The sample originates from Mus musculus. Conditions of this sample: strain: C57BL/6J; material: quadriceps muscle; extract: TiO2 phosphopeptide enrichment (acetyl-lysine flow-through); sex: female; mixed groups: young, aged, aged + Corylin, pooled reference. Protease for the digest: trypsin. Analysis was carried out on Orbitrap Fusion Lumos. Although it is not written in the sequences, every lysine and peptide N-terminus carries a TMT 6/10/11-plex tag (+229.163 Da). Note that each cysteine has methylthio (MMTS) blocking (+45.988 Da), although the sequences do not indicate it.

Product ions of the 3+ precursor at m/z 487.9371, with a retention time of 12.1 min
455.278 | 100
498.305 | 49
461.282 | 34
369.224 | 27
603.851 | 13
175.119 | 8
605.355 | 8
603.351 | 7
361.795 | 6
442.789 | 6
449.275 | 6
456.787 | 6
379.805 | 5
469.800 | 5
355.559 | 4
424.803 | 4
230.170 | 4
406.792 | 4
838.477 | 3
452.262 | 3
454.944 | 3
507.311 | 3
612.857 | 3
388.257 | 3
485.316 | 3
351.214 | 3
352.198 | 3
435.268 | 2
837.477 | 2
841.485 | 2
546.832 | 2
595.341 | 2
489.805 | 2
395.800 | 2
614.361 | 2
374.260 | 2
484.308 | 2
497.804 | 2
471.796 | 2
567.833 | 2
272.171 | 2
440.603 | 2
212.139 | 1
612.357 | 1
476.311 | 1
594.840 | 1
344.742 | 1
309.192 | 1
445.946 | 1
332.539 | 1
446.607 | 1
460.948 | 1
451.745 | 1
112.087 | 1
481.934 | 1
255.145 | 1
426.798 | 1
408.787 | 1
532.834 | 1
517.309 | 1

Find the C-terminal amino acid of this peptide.
Arginine (R).

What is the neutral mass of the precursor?
With 1.00728 as the proton mass, (m/z − 1.00728) × 3 = 1460.789 Da.

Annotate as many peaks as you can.
175.119: y1 +R; 272.171: y2 +P; 369.224: y3 +P; 344.742: b2 2+ +TK; 388.257: b3 2+ +S; 456.787: b4 2+ +H; 255.145: y2-NH3; 351.214: y3-H2O; 352.198: y3-NH3; 452.262: y4-H3PO4; 517.309: y7-H3PO4 2+; 498.305: b5-H3PO4 2+; 546.832: b6-H3PO4 2+; 455.278: prec-H3PO4 3+; 481.934: prec-H2O 3+; 112.087: immonium R-NH3; 230.170: tag ion

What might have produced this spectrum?
TKSHT(+79.97)PPR [confident]

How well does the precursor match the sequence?
That is an error of -0.8 ppm, since the calculated m/z is 487.9375.

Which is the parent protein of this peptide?
Serine/arginine repetitive matrix protein 2 (Srrm2, Q8BTI8), residues 1636 to 1643.

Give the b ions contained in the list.
b2, b3 and b4.

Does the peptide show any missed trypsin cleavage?
The chain stayed uncut after K2, which makes 1.